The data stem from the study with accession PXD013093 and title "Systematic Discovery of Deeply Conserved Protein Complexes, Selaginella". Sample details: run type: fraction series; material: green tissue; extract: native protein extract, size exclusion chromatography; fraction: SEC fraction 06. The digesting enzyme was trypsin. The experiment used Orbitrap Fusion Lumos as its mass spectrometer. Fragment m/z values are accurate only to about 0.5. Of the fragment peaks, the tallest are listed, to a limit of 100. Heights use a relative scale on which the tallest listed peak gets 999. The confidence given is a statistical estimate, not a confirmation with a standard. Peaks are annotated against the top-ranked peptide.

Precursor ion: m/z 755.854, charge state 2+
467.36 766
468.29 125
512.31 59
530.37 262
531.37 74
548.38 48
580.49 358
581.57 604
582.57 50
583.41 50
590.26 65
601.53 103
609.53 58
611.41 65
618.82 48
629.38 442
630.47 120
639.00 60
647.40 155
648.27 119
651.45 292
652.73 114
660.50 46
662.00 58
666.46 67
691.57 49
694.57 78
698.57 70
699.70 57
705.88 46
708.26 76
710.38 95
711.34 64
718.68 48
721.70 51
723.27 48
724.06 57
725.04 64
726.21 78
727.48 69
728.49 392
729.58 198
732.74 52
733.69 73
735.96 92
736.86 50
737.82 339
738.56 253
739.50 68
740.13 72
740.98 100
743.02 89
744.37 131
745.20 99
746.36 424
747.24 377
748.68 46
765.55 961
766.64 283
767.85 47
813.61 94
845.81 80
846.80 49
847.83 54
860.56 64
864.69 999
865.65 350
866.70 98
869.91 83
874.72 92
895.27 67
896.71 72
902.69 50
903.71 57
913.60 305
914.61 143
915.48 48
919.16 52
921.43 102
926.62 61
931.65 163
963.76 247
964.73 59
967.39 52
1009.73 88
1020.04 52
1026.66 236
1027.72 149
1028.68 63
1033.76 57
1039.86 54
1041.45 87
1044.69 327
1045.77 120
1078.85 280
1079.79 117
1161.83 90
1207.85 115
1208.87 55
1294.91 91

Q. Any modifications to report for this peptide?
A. None.

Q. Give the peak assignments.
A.
- 467.36: y3
- 468.29: y3 13C
- 530.37: b5-H2O
- 531.37: b5-H2O 13C
- 548.38: b5
- 580.49: y4
- 629.38: b6-H2O
- 630.47: b6-H2O 13C
- 647.40: b6
- 651.45: y5
- 728.49: b7-H2O
- 729.58: b7-H2O 13C
- 746.36: b7
- 765.55: y6
- 766.64: y6 13C
- 860.56: b8
- 864.69: y7
- 865.65: y7 13C
- 913.60: b9-H2O
- 914.61: b9-H2O 13C
- 931.65: b9
- 963.76: y8
- 964.73: y8 13C
- 1026.66: b10-H2O
- 1027.72: b10-H2O 13C
- 1044.69: b10
- 1045.77: b10 13C
- 1078.85: y9
- 1079.79: y9 13C
- 1207.85: y10 or b11
- 1294.91: y11

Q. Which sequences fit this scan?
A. ESSEDVVNALYER
How sure: 99%
Competing matches: none

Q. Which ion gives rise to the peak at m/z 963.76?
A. Identity of m/z 963.76: y8 - the last 8 residues (VVNALYER), charge 1+.

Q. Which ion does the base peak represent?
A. That's y7 at m/z 864.69, in other words the last 7 residues (VNALYER), charge 1+.

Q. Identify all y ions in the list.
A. y3, y4, y5, y6, y7, y8, y9 and y11.

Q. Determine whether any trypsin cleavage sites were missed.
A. No missed sites.